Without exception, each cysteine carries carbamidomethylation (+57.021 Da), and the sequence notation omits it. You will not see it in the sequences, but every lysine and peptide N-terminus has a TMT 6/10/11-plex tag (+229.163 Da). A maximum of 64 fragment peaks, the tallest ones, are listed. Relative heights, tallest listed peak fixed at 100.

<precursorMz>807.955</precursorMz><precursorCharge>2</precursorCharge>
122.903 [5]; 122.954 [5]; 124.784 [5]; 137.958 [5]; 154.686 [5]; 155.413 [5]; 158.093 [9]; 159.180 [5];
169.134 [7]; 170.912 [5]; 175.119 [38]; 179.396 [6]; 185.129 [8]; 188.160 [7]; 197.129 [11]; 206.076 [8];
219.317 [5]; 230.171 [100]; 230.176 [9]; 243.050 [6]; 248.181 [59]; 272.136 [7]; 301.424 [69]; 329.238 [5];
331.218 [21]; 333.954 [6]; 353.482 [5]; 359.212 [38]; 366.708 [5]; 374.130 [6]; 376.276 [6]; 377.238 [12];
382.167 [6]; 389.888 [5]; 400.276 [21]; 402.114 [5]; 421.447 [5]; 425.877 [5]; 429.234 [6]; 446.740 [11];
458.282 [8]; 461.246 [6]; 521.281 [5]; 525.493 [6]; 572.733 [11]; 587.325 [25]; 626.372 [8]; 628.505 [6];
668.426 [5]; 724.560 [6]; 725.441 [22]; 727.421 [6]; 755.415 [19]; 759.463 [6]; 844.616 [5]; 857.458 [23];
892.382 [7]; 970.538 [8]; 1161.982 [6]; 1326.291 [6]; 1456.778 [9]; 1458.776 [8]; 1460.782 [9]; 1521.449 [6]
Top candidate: EVEAQALALATNR
Estimated confidence: 0.99
Modifications: only the fixed ones
Monoisotopic mass: 1613.8940 Da
Backbone bonds with an ion: 7 of 12
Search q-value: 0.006
Annotation:
122.903 [5] = ?; 122.954 [5] = ?; 124.784 [5] = ?; 137.958 [5] = ?; 154.686 [5] = ?; 155.413 [5] = ?; 158.093 [9] = y1-NH3; 159.180 [5] = ?;
169.134 [7] = ?; 170.912 [5] = ?; 175.119 [38] = y1; 179.396 [6] = ?; 185.129 [8] = ?; 188.160 [7] = ?; 197.129 [11] = ?; 206.076 [8] = ?;
219.317 [5] = ?; 230.171 [100] = whole tag; 230.176 [9] = ?; 243.050 [6] = ?; 248.181 [59] = ?; 272.136 [7] = y2-NH3; 301.424 [69] = ?; 329.238 [5] = ?;
331.218 [21] = a1; 333.954 [6] = ?; 353.482 [5] = ?; 359.212 [38] = b1; 366.708 [5] = ?; 374.130 [6] = ?; 376.276 [6] = ?; 377.238 [12] = ?;
382.167 [6] = ?; 389.888 [5] = ?; 400.276 [21] = ?; 402.114 [5] = ?; 421.447 [5] = ?; 425.877 [5] = ?; 429.234 [6] = ?; 446.740 [11] = ?;
458.282 [8] = b2; 461.246 [6] = y4; 521.281 [5] = ?; 525.493 [6] = ?; 572.733 [11] = ?; 587.325 [25] = b3; 626.372 [8] = ?; 628.505 [6] = ?;
668.426 [5] = ?; 724.560 [6] = ?; 725.441 [22] = ?; 727.421 [6] = ?; 755.415 [19] = ?; 759.463 [6] = ?; 844.616 [5] = ?; 857.458 [23] = b6;
892.382 [7] = ?; 970.538 [8] = b7; 1161.982 [6] = ?; 1326.291 [6] = ?; 1456.778 [9] = ?; 1458.776 [8] = ?; 1460.782 [9] = ?; 1521.449 [6] = ?

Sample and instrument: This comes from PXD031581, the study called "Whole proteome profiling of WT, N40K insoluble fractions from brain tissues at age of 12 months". The biological material was derived from Mus musculus. Sample details: run type: fraction series; material: hippocampus; time: 12 months of age; extract: RIPA-insoluble fraction (8 M urea, 2% SDS); tmt mix: wild type and N40K transgenic; fraction: 34. Digestion of the proteins employed trypsin. Acquisition: HCD on Q Exactive HF.